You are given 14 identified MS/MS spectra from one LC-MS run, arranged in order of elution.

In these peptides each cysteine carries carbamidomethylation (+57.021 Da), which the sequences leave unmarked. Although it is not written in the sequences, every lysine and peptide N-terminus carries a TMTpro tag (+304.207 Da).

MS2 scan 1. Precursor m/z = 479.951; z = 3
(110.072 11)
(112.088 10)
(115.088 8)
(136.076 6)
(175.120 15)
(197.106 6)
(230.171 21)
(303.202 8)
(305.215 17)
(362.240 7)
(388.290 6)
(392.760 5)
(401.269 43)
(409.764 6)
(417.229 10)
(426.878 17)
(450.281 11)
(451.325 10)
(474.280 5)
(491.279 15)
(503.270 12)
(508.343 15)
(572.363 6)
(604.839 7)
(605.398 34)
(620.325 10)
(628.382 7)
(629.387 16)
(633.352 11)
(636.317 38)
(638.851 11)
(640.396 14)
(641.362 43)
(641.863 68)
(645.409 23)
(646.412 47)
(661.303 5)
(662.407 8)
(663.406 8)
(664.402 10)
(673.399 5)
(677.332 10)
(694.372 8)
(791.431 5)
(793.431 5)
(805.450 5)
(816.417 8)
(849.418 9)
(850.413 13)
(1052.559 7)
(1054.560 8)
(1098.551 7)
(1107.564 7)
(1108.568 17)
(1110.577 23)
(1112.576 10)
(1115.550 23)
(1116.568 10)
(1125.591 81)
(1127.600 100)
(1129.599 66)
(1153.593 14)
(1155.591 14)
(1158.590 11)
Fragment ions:
y1	451.325
y2	508.343
y3	605.398
y3++	303.202
y5++	409.764
y6++	474.280
b1	362.240
b2	491.279
b3	620.325
b5++	417.229
b5-NH3	816.417
R-NH3 immonium	112.088
cleaved tag	305.215
Possible peptides:
1) GEEGRPGK (confidence 90%)

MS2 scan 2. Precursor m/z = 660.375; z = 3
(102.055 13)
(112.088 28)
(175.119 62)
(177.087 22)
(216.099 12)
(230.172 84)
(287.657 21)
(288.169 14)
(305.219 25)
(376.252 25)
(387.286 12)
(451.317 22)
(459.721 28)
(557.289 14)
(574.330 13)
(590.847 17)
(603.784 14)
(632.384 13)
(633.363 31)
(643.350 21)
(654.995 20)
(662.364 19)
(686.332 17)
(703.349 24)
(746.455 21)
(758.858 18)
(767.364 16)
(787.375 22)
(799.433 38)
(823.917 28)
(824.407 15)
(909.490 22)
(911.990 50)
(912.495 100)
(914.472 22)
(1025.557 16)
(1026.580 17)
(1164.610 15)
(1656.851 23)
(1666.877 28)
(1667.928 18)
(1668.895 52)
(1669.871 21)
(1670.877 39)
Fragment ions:
y1	451.317
y4	799.433
y5	914.472
b1	376.252
b3	633.363
b5++	590.847
E immonium	102.055
Possible peptides:
1) AQEKDCTSK (confidence 90%)

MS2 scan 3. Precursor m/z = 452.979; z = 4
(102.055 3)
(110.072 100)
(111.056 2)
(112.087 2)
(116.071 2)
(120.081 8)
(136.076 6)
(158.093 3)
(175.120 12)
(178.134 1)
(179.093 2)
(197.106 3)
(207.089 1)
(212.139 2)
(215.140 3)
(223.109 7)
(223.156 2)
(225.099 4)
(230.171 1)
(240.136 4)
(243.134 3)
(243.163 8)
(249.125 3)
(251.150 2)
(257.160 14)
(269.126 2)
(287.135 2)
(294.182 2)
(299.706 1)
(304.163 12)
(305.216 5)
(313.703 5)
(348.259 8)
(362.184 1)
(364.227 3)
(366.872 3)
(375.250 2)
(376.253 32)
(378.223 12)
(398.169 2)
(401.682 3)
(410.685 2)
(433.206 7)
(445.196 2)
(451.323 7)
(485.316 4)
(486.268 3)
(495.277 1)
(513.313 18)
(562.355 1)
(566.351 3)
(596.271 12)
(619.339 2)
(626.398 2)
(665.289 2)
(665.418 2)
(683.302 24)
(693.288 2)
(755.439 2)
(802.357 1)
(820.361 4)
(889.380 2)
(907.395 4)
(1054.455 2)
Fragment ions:
y1	175.120
y2	304.163
y3	433.206
y4	596.271
y5	683.302
y6	820.361
y6++	410.685
y7	907.395
y8	1054.455
b1	376.253
b2	513.313
b2++	257.160
b3	626.398
b3++	313.703
b4	755.439
b4++	378.223
b6++	495.277
y1-NH3	158.093
y2-NH3	287.135
y5-H2O	665.289
y6-H2O	802.357
y6-H2O++	401.682
y7-H2O	889.380
y7-H2O++	445.196
b6-H2O++	486.268
a1	348.259
a2	485.316
internal SH-CO	197.106
internal SH-H2O	207.089
internal LE-CO	215.140
internal HL-CO	223.156
internal SH	225.099
internal LE	243.134
internal HL	251.150
E immonium	102.055
H immonium	110.072
R-NH3 immonium	112.087
F immonium	120.081
Y immonium	136.076
cleaved tag	305.216
Possible peptides:
1) AHLEFSHSYEER (confidence 99%)

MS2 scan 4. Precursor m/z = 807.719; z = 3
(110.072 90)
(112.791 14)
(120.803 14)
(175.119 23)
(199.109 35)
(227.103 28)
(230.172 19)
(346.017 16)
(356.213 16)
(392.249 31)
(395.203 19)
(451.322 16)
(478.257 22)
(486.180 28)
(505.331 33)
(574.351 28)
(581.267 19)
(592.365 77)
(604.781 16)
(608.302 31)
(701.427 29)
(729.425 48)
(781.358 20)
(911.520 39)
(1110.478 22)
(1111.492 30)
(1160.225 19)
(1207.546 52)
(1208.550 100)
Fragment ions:
y1	175.119
y3	395.203
y5	581.267
y7	781.358
y10	1110.478
y11	1207.546
b1	392.249
b2	505.331
b3	592.365
b4	729.425
b6++	478.257
b3-H2O	574.351
b4-H2O++	356.213
a4	701.427
internal PT	199.109
internal PE	227.103
H immonium	110.072
Possible peptides:
1) SISHPESGDPPTMAEGEGYR (confidence 99%)

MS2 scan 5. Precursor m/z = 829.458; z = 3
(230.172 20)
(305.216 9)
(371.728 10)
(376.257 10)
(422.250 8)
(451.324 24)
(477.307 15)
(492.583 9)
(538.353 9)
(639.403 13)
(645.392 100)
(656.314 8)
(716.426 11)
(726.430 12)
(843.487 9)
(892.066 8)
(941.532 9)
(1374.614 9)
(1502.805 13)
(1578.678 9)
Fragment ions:
y1	451.324
y2	538.353
y3	639.403
y4	726.430
y6	941.532
b2	477.307
b4	645.392
b6	843.487
cleaved tag	305.216
Possible peptides:
1) TAPAPTSSSTININTSTSK (confidence 90%)

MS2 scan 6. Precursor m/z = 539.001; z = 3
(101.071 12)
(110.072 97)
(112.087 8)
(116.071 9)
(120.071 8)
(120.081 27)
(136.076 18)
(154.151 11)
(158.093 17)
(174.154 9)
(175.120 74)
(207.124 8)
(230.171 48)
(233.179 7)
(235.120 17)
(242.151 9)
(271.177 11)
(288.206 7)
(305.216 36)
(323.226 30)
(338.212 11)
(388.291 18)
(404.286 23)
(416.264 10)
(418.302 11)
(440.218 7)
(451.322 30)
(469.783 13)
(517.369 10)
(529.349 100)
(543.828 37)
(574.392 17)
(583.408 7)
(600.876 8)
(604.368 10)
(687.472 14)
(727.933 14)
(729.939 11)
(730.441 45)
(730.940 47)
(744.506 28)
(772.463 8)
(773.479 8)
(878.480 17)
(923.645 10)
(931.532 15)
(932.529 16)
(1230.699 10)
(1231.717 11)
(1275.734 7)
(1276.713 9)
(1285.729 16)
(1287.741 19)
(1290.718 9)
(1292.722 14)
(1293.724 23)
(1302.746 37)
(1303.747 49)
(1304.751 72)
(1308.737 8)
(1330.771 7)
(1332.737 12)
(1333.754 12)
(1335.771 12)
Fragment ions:
y1	175.120
y2	288.206
y3	416.264
y4	529.349
y7	878.480
b4++	543.828
y1-NH3	158.093
y2-NH3	271.177
Q immonium	101.071
R-NH3 immonium	112.087
F immonium	120.081
cleaved tag	305.216
Possible peptides:
1) KFSDIQIR (confidence 99%)

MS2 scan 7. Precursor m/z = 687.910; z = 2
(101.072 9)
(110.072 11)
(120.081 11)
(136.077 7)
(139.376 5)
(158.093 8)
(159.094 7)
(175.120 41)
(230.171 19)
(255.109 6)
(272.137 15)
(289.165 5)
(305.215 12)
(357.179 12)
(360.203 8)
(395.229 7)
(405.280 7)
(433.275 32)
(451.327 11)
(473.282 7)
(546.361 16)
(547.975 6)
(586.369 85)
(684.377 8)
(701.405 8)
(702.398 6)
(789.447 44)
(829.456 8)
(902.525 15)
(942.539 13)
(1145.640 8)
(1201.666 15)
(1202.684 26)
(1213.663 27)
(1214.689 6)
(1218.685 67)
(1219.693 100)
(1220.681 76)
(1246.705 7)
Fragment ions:
y1	175.120
y2	289.165
y3	360.203
y4	473.282
y5	586.369
y6	701.405
y7	829.456
y8	942.539
b1	433.275
b2	546.361
b4	789.447
b5	902.525
y1-NH3	158.093
y2-NH3	272.137
y6-NH3	684.377
a1	405.280
internal IQD	357.179
Q immonium	101.072
cleaved tag	305.215
Possible peptides:
1) QIQDLLANR (confidence 99%)

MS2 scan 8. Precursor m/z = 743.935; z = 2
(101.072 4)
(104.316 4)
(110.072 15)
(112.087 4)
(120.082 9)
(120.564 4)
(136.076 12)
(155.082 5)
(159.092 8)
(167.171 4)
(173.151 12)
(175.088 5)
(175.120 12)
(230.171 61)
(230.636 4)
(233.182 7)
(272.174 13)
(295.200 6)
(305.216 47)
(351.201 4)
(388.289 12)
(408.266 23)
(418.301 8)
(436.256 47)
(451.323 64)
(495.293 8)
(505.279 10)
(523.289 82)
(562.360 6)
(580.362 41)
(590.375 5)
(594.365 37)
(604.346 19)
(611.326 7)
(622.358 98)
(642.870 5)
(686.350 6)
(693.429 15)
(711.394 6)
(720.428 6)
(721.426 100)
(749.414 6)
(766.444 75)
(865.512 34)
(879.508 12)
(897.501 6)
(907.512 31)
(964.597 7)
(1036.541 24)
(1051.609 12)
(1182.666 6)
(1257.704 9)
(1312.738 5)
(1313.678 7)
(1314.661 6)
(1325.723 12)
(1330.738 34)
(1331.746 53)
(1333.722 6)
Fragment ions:
y1	451.323
y2	580.362
y3	766.444
y4	865.512
y5	964.597
y6	1051.609
b1	436.256
b2	523.289
b3	622.358
b4	721.426
b5	907.512
b6	1036.541
y2-H2O	562.360
y3-NH3	749.414
b2-H2O	505.279
b3-H2O	604.346
a1	408.266
a2	495.293
a3	594.365
a4	693.429
a5	879.508
W immonium	159.092
cleaved tag	305.216
Possible peptides:
1) MSVVWEK (confidence 99%)

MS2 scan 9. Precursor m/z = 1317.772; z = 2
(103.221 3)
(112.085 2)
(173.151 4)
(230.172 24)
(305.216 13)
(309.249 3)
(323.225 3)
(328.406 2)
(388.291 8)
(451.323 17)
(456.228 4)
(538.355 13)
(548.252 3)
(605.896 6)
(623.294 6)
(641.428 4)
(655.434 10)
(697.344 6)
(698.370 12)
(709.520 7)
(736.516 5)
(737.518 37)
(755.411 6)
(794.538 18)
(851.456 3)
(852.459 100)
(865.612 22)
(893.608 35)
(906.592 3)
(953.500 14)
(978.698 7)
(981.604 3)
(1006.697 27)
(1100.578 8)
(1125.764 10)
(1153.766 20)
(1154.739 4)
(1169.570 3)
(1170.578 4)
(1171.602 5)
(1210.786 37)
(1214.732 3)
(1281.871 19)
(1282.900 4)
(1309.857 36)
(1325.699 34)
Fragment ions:
y1	451.323
y2	538.355
y4	755.411
y5	852.459
y6	953.500
y7	1100.578
y8	1171.602
y10	1325.699
b1	737.518
b2	794.538
b3	893.608
b4	1006.697
b5	1153.766
b6	1210.786
b7	1309.857
a1	709.520
a3	865.612
a4	978.698
a5	1125.764
cleaved tag	305.216
Possible peptides:
1) KGVLFGVPGAFTPGCSK (confidence 99%)

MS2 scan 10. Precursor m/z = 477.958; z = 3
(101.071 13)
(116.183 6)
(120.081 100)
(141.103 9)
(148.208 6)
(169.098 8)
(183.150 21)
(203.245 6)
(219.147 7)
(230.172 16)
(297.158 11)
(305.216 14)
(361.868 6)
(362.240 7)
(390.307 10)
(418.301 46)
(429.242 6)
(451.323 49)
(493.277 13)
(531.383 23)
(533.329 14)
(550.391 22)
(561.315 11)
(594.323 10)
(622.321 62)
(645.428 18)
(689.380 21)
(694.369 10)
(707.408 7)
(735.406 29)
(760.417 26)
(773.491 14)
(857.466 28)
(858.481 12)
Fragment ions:
y1	451.323
y2	550.391
b1	362.240
b2	493.277
b3	622.321
b4	735.406
a3	594.323
a4	707.408
F immonium	120.081
cleaved tag	305.216
Possible peptides:
1) GMELFVK (confidence 99%)

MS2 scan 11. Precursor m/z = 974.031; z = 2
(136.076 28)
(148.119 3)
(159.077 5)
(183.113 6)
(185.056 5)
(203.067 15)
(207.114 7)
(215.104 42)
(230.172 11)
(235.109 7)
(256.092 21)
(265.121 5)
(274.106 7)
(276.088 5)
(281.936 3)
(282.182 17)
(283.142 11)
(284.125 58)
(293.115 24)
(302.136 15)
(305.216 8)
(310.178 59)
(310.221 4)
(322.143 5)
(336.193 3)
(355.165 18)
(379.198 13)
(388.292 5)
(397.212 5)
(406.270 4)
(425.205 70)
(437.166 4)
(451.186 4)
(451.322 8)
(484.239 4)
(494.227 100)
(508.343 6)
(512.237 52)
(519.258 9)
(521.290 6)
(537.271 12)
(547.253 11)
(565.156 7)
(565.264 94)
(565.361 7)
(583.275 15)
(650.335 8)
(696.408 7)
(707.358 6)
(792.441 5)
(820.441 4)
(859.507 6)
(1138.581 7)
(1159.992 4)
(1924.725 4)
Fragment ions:
y1	451.322
y2	508.343
y3	565.361
y4	696.408
b2	521.290
b3	650.335
b4	707.358
b5	820.441
b8	1138.581
a5	792.441
cleaved tag	305.216
Possible peptides:
1) TDEGLGFNIMGGK (confidence 90%)

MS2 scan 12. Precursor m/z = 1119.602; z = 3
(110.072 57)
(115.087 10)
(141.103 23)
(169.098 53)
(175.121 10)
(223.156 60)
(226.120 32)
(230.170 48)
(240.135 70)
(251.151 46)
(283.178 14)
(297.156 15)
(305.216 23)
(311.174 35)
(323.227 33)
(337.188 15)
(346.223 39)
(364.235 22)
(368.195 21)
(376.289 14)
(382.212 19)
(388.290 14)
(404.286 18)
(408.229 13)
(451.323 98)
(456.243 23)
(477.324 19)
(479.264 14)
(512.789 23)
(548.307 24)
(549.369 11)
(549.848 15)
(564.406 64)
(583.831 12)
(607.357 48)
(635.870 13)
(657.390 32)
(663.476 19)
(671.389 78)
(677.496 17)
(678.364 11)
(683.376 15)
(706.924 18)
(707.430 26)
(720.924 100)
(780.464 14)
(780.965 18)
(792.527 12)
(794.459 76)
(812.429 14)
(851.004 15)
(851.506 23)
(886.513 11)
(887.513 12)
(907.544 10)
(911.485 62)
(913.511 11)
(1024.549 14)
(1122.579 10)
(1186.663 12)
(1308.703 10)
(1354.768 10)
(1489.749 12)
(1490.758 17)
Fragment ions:
y1	451.323
y2	564.406
y3	663.476
y4	792.527
y5	907.544
b1	404.286
b4++	549.848
b5++	607.357
b6++	635.870
b7++	671.389
b8++	720.924
b9++	794.459
b10++	851.004
b11++	886.513
a1	376.289
cleaved tag	305.216
b10++ isotope	851.506
Possible peptides:
1) VKFDDGAVFLAACSSGDTDEVLK (confidence 99%)

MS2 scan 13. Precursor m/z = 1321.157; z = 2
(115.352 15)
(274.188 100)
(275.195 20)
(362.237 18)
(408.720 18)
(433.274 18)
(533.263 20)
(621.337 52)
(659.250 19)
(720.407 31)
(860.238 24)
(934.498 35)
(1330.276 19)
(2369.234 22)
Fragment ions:
y2	274.188
y5	533.263
b1	362.237
b2	433.274
b4	621.337
b5	720.407
b7	934.498
Possible peptides:
1) GAGMVVDWEQETGLLMSSGDVR (confidence 90%)

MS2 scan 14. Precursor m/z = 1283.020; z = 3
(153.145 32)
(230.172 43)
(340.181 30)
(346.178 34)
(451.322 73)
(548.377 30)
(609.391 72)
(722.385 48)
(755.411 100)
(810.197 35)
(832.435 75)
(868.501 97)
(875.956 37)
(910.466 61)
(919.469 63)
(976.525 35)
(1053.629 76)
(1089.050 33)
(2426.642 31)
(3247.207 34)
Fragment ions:
y1	451.322
y3	609.391
y7	1053.629
b9++	832.435
b10++	875.956
b11++	919.469
b14++	1089.050
b7-H2O++	722.385
b11-H2O++	910.466
internal FPT	346.178
Possible peptides:
1) MKESETFSDSSPIEIIDEFPTFVSAK (confidence 90%)

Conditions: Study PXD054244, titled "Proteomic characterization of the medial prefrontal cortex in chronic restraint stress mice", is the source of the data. The biological material was derived from Mus musculus. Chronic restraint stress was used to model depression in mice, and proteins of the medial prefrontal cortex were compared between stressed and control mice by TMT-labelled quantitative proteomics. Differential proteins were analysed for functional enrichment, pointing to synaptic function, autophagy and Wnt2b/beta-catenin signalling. Sample conditions: material: medial prefrontal cortex. Proteolysis: trypsin. Tandem mass spectra were obtained on Orbitrap Fusion Lumos.